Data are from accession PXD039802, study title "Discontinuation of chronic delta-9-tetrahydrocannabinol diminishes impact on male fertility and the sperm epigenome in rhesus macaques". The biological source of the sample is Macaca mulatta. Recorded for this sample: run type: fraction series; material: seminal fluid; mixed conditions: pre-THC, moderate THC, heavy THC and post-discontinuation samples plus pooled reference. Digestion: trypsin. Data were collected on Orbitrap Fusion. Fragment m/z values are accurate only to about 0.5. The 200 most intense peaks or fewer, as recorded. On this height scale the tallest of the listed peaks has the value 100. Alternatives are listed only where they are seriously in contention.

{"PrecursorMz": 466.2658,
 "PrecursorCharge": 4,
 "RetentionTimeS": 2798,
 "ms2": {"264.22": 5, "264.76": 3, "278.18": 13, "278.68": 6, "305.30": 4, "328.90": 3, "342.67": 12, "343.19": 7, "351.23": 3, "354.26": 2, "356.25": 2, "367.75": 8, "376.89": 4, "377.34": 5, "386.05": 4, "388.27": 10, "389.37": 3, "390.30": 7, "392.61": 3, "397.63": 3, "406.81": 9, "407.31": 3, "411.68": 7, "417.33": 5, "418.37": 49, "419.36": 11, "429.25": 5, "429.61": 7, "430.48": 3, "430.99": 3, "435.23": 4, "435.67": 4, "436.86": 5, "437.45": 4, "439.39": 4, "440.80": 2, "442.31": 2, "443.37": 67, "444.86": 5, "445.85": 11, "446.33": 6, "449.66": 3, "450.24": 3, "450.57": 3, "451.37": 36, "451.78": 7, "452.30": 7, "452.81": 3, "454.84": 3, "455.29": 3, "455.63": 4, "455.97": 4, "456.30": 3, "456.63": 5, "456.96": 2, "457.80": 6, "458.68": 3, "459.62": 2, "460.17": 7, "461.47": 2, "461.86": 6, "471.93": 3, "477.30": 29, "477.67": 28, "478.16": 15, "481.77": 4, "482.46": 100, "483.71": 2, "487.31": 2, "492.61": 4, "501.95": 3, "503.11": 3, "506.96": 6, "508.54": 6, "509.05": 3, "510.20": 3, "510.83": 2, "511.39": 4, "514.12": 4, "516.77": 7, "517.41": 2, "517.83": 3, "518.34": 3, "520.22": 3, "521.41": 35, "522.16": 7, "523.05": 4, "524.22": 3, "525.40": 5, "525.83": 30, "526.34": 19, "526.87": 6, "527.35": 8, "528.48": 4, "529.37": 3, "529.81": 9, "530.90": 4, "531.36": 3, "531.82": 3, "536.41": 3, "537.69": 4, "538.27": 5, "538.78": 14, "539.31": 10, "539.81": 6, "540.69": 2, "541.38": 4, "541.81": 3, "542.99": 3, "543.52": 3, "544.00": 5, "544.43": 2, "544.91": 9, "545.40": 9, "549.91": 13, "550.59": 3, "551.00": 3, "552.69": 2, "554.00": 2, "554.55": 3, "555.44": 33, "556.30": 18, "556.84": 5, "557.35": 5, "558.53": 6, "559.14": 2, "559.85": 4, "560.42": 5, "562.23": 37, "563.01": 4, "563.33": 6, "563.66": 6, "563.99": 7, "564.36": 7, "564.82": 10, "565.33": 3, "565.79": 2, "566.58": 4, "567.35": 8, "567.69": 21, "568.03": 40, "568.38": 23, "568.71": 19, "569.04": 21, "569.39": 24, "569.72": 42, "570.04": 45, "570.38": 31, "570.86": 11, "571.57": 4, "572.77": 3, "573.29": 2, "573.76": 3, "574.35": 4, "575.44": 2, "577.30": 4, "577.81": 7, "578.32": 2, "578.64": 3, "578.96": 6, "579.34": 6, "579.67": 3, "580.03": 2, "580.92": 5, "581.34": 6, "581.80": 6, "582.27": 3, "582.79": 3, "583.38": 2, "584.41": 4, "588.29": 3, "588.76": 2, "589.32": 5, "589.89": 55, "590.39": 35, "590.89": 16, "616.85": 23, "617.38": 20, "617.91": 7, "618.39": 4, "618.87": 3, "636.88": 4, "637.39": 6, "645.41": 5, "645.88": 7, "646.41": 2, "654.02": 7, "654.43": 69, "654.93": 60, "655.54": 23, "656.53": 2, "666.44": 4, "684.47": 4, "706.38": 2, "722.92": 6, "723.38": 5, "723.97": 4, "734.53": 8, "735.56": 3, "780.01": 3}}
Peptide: [TMTpro]-LHEQC[Carbamidomethyl]RPWK[TMTpro] (prob. 99%)
Modifications: a TMTpro tag on the N-terminus, carbamidomethylation on C5 and a TMTpro tag on K9
Chemical formula: C71[13C]14H134N20[15N]4O20S
Matched intensity: 22%
Backbone bonds with an ion: 7 of 8
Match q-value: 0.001
Protein: Folate receptor alpha (FOLR1, F7BP60)
Protein's organism: Macaca mulatta
Precursor neutral mass: 1861.034 Da
Peaks accounted for:
482.46 → y8+++
654.43 → y7++
589.89 → y6++
418.37 → b1
451.37 → y1
555.44 → b2
525.83 → y5++
419.36 → b1 isotope
445.85 → y4++
564.82 → b6++
406.81 → b4++